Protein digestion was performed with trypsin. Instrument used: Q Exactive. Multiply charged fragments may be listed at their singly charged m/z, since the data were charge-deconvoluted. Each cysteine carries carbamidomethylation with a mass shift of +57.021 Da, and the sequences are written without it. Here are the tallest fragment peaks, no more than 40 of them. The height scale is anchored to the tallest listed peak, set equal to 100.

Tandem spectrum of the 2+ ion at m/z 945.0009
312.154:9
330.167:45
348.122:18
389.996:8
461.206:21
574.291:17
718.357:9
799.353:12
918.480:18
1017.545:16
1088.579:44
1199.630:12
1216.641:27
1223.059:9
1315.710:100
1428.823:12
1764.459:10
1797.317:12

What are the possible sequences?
{"IDTMIVQAVSLLDDLDK": "99%"}

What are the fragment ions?
312.154 [b3-H2O] | 330.167 [b3] | 348.122 [int(DTM)] | 461.206 [b4] | 574.291 [b5] | 718.357 [y6] | 918.480 [y8] | 1017.545 [y9] | 1088.579 [y10] | 1216.641 [y11] | 1315.710 [y12]

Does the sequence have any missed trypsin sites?
The peptide contains none.